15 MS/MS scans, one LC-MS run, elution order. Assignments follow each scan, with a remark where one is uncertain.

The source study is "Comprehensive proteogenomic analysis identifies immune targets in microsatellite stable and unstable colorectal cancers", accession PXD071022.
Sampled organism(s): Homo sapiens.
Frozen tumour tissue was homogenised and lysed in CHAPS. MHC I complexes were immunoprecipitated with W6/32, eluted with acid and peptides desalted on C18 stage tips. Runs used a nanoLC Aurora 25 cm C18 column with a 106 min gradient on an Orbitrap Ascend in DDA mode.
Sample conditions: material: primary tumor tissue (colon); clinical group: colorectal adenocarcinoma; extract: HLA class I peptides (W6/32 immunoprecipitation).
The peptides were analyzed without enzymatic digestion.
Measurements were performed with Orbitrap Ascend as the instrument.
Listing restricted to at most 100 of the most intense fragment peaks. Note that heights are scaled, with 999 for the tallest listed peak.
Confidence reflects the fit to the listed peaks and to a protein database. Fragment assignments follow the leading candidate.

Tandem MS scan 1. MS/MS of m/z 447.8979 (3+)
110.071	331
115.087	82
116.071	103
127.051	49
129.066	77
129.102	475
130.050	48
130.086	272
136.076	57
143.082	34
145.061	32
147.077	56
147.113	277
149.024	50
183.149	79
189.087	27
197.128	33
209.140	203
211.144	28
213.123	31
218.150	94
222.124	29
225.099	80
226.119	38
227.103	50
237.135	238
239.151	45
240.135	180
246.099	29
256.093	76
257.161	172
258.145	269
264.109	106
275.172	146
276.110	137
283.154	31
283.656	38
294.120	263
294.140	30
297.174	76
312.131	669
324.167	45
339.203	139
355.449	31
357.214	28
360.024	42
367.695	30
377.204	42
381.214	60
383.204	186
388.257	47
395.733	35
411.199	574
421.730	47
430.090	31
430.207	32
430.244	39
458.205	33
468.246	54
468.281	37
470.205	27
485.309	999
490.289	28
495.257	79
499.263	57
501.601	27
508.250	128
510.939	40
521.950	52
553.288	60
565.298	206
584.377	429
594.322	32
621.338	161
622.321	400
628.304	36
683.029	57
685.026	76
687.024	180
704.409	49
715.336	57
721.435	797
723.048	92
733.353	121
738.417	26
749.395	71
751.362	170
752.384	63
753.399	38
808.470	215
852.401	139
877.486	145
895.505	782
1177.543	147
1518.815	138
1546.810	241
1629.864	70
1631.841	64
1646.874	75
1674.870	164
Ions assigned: 147.113 y1, 377.204 y3, 490.289 y4, 499.263 b4, 628.304 b5, 715.336 b6, 852.401 b7, 129.102 y1-18, 130.086 y1-17, 258.145 y2-18, 237.135 y4-17^2, 239.151 b2-17, 110.071 H immonium
First choice: RVNEESHLTEK 90%
PTMs: none
Molecular formula: C55H92N18O21
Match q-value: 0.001

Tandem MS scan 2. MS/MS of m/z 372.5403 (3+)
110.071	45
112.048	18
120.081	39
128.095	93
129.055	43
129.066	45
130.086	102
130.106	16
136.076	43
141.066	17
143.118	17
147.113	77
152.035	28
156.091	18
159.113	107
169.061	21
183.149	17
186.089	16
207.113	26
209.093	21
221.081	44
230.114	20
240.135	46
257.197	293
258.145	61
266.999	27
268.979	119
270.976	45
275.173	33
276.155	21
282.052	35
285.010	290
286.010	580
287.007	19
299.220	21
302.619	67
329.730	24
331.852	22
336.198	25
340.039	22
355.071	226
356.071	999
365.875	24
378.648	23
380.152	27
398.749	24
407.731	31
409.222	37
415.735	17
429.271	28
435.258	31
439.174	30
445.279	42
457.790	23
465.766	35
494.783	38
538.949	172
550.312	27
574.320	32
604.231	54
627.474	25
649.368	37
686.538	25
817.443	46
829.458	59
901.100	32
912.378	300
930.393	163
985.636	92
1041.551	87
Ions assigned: 147.113 y1, 275.173 y2, 445.279 y4, 574.320 y5, 817.443 y7, 409.222 y7^2, 465.766 y8^2, 186.089 b2, 130.086 y1-17, 258.145 y2-17, 1041.551 y9-17, 169.061 b2-17
First choice: GQIDKEAVQK 90%
PTMs: none
Molecular formula: C47H82N14O17
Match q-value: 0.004

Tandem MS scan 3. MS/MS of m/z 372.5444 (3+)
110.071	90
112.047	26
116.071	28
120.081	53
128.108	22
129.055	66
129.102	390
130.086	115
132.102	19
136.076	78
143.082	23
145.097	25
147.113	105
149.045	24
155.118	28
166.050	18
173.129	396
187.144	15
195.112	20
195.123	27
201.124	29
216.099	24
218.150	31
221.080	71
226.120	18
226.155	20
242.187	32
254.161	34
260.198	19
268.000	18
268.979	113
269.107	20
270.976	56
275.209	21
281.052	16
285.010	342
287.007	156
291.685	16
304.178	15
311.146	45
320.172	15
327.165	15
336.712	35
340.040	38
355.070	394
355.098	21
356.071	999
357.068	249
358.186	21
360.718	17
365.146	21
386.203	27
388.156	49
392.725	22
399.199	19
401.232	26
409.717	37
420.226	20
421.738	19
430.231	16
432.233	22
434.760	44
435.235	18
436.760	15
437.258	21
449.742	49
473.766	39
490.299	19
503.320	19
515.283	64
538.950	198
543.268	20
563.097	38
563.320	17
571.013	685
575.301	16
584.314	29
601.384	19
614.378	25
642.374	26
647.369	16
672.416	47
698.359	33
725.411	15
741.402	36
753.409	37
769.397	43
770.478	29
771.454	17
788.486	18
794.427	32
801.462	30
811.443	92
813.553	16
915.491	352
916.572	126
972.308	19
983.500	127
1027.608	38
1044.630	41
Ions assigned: 147.113 y1, 218.150 y2, 601.384 y5, 672.416 y6, 336.712 y6^2, 801.462 y7, 401.232 y7^2, 201.124 b2, 392.725 b7^2, 449.742 b8^2, 129.102 y1-18, 130.086 y1-17, 173.129 a2
First choice: SINEARINAK 99%
PTMs: none
Molecular formula: C46H82N16O16
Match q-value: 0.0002

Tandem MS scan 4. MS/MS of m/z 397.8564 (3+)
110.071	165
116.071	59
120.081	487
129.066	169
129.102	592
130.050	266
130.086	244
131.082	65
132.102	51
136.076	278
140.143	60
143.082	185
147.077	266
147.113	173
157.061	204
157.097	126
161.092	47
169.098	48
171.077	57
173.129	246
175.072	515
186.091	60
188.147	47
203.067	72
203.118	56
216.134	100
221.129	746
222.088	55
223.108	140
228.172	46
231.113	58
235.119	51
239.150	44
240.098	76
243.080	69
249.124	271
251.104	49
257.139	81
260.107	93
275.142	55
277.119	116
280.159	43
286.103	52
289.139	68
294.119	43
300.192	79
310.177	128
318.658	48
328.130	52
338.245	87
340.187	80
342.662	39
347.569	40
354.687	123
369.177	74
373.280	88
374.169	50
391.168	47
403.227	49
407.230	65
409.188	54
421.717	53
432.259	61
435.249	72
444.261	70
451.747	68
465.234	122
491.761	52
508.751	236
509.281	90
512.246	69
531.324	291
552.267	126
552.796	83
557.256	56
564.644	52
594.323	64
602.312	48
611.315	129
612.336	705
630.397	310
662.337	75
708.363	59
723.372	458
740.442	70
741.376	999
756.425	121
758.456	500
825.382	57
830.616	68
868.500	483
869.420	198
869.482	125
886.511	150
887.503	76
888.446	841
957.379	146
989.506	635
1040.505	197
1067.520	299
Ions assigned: 147.113 y1, 310.177 y2, 612.336 y5, 741.376 y6, 888.446 y7, 203.067 b2, 129.102 y1-18, 130.086 y1-17, 147.077 y2-17^2, 594.323 y5-18, 723.372 y6-18, 286.103 b3-18, 175.072 a2, 120.081 F immonium, 136.076 Y immonium
First choice: DSTFESKSYK 99%
PTMs: none
Molecular formula: C52H78N12O20
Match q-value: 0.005

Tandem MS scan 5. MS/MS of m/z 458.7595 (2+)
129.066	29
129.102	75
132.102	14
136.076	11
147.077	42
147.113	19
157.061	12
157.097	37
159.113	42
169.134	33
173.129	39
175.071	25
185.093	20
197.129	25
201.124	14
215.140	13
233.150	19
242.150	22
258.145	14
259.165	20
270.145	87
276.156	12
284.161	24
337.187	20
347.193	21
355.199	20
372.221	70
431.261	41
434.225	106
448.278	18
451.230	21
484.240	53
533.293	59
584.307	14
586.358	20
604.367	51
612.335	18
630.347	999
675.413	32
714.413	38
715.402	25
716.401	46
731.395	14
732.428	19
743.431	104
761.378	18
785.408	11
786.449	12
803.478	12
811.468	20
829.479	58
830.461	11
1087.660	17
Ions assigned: 132.102 y1, 233.150 y2, 448.278 y4, 604.367 y6, 732.428 y7, 829.479 y8, 185.093 b2, 215.140 y2-18, 586.358 y6-18, 714.413 y7-18, 715.402 y7-17, 811.468 y8-18, 451.230 b5-18, 157.097 a2
First choice: SPQGVSKTL 90%
PTMs: none
Molecular formula: C39H69N11O14
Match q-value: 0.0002

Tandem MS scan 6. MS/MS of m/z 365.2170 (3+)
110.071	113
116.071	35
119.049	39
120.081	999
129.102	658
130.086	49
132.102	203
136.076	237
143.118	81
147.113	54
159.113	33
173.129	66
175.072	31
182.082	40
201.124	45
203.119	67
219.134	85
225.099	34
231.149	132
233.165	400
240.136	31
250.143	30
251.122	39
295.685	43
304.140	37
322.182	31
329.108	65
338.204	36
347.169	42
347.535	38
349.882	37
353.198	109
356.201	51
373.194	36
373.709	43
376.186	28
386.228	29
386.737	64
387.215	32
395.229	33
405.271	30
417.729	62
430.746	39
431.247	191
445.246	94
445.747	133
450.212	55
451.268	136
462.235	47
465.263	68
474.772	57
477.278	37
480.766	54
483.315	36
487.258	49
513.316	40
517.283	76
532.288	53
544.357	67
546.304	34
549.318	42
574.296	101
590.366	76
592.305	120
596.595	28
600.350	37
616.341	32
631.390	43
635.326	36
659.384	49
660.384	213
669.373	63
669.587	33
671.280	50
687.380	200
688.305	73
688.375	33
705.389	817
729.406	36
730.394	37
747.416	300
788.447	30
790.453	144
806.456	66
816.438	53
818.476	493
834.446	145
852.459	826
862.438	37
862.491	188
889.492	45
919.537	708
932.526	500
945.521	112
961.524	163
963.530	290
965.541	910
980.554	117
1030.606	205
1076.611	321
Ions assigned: 132.102 y1, 219.134 y2, 590.366 y5, 295.685 y5^2, 705.389 y6, 353.198 y6^2, 818.476 y7, 965.541 y8, 660.384 b5, 201.124 y2-18, 687.380 y6-18, 487.258 b4-17, 322.182 b5-17^2, 386.228 b6-17^2, 945.521 b8-17, 376.186 int(FID), 513.316 int(IDRK), 532.288 int(FIDR), 120.081 F immonium
First choice: KFIDRKSSL 98%
PTMs: none
Molecular formula: C49H84N14O14
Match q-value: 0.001

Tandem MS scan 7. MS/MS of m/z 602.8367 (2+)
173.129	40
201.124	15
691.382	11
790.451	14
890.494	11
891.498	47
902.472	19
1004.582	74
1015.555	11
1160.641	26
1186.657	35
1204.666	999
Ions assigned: 902.472 y8-17, 1015.555 y9-17, 1204.666 precursor
First choice: ATITERGITSR 60%

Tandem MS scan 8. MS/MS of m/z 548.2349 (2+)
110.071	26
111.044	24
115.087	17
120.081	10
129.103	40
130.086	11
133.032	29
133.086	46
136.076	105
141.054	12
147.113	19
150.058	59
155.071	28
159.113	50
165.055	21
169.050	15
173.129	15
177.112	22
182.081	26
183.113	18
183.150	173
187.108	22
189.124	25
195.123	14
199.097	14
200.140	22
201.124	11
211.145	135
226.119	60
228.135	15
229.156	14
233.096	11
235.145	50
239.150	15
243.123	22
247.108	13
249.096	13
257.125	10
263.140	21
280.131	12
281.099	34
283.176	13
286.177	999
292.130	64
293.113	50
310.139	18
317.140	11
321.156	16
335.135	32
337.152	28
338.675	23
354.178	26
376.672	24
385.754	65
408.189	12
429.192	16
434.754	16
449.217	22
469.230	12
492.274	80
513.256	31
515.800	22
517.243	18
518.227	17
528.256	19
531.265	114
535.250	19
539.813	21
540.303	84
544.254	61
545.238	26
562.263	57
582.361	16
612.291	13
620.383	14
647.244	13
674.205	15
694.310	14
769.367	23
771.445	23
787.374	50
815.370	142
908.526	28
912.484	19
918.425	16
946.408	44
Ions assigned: 150.058 y1, 281.099 y2, 292.130 b2, 429.192 b3, 528.256 b4, 815.370 b7, 408.189 b7^2, 946.408 b8, 787.374 a7, 110.071 H immonium, 136.076 Y immonium
First choice: YQHVTGEMM 90%
PTMs: none
Molecular formula: C46H70N12O15S2
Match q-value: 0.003

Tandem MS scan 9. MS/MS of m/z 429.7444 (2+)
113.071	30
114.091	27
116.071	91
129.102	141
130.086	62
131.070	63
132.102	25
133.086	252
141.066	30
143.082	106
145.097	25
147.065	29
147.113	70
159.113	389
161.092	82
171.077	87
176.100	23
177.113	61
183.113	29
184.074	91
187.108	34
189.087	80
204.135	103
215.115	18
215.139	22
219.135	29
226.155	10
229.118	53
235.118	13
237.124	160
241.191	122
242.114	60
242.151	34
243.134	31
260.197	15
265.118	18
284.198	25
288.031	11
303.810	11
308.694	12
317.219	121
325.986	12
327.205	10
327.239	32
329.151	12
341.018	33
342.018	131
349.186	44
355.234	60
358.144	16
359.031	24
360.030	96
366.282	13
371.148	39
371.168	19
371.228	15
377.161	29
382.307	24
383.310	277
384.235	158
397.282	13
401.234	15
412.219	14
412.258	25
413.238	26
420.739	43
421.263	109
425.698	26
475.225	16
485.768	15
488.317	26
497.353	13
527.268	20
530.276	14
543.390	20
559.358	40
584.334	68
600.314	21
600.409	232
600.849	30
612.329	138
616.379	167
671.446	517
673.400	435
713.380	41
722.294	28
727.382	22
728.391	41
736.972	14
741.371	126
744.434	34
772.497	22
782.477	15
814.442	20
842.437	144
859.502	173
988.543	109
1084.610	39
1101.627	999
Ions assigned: 132.102 y1, 219.135 y2, 488.317 y4, 559.358 y5, 616.379 y6, 308.694 y6^2, 673.400 y7, 744.434 y8, 401.234 y9^2, 371.168 b6, 527.268 b7, 727.382 b9, 114.091 y1-18, 420.739 precursor-18^2
First choice: GGAGGARISL 90%
PTMs: none
Molecular formula: C35H63N13O12
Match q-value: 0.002
Probable co-eluting peptide: STAGLIIGK [z=2] - 147.113 y1, 189.087 b2, 204.135 y2, 317.219 y3, 543.390 y5, 600.409 y6, 671.446 y7, 772.497 y8

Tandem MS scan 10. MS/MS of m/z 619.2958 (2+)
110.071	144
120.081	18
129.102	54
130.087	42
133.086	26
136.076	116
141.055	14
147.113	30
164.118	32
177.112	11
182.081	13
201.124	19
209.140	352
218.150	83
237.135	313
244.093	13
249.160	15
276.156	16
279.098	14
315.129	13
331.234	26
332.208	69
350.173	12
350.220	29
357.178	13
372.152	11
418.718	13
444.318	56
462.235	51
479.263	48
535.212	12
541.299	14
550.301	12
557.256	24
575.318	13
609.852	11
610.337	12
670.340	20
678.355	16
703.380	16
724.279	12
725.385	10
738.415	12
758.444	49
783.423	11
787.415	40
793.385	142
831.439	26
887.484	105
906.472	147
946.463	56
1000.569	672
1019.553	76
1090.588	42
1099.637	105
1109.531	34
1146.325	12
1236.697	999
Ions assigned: 147.113 y1, 276.156 y2, 462.235 y3, 575.318 y4, 703.380 y5, 831.439 y6, 946.463 y7, 1109.531 y8, 535.212 b5, 129.102 y1-18, 130.087 y1-17, 136.076 Y immonium
First choice: GAYDQQIWEK 90%
PTMs: none
Molecular formula: C56H80N14O18
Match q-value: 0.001
Probable co-eluting peptide: HVLEAQDLIAK [z=2] - 218.150 y2, 237.135 b2, 331.234 y3, 350.220 b3, 444.318 y4, 479.263 b4, 550.301 b5, 678.355 b6, 758.444 y7, 793.385 b7, 887.484 y8, 906.472 b8, 1000.569 y9, 1019.553 b9, 1090.588 b10, 1099.637 y10

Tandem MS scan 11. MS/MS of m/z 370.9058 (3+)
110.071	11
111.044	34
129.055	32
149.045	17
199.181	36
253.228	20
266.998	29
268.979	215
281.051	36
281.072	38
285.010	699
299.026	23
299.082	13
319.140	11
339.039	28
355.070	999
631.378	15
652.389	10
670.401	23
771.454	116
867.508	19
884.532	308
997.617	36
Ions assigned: 631.378 y5, 884.532 y7, 997.617 y8, 867.508 y7-17, 199.181 a2
First choice: IIPRIERTL 90%; else LLLTRPVWL 5%
Different peptides fit this precursor.
PTMs: none
Molecular formula: C50H91N15O13
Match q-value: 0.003

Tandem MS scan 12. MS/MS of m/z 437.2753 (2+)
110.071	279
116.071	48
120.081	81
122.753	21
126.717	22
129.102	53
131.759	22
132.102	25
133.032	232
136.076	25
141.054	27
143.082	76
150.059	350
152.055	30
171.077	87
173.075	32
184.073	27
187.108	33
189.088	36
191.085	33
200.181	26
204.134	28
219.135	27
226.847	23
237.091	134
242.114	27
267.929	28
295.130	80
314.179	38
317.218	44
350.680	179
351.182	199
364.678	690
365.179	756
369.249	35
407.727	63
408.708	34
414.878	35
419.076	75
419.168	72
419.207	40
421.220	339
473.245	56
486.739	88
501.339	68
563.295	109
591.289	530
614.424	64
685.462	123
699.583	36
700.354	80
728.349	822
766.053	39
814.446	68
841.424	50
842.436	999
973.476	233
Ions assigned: 204.134 y2, 317.218 y3, 501.339 y5, 614.424 y6, 685.462 y7, 189.088 b2, 129.102 y1-18, 187.108 y2-17, 171.077 b2-18, 242.114 b3-18
First choice: STALALIGK 85%
PTMs: none
Molecular formula: C39H72N10O12
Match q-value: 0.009

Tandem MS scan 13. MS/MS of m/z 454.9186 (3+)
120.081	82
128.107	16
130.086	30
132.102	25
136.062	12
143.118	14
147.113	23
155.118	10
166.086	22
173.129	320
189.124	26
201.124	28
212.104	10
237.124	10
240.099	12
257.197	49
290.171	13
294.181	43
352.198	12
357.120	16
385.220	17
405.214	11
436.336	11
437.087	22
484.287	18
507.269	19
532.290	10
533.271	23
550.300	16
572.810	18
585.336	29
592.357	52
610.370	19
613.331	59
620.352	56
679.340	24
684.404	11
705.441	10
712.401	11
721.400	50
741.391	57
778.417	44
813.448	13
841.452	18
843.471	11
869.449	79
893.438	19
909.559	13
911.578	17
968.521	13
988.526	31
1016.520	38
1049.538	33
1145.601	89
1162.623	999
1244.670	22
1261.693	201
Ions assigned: 147.113 y1, 294.181 y2, 550.300 y4, 679.340 y5, 778.417 y6, 893.438 y7, 1049.538 y8, 1162.623 y9, 1261.693 y10, 201.124 b2, 585.336 b5, 684.404 b6, 813.448 b7, 130.086 y1-17, 405.214 y3-17, 532.290 y4-18, 533.271 y4-17, 1145.601 y9-17, 572.810 y9-18^2, 1244.670 y10-17, 173.129 a2, 385.220 int(IRD), 484.287 int(VIRD), 120.081 F immonium
First choice: TVIRDVEQQFK 99%
PTMs: none
Molecular formula: C60H99N17O19
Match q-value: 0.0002

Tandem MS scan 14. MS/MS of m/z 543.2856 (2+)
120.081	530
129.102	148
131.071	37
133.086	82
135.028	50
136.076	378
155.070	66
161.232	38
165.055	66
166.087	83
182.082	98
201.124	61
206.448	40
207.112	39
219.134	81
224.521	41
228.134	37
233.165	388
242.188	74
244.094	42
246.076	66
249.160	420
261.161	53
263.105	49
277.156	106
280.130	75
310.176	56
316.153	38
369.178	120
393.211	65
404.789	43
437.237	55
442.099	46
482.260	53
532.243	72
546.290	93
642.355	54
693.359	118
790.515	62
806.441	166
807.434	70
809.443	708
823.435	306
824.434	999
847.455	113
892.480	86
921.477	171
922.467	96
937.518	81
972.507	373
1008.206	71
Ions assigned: 166.087 y1, 280.130 y2, 393.211 y3, 546.290 b5, 693.359 b6, 806.441 b7, 263.105 y2-17, 120.081 F immonium
First choice: KTSTQFLNF 98%
PTMs: none
Molecular formula: C50H76N12O15
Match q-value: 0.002

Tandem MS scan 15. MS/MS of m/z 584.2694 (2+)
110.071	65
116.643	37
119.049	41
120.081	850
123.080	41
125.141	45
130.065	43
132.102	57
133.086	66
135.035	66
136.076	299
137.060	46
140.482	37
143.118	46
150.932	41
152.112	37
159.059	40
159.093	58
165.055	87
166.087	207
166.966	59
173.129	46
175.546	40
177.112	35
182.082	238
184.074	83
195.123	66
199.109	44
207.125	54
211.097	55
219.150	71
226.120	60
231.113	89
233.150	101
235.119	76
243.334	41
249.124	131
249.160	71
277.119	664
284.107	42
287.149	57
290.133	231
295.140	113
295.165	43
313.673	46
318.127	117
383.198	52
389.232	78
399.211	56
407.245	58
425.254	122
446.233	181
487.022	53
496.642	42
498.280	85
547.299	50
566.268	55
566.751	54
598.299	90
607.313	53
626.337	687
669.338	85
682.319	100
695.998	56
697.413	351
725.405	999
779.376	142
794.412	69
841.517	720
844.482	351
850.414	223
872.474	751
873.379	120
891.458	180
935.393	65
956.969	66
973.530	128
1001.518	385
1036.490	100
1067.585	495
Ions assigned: 182.082 y1, 295.165 y2, 682.319 y5, 779.376 y6, 850.414 y7, 1036.490 y8, 318.127 b2, 873.379 b7, 290.133 a2, 110.071 H immonium, 136.076 Y immonium, 159.093 W immonium
First choice: MWAPHSYLY 90%
PTMs: none
Molecular formula: C57H74N12O13S
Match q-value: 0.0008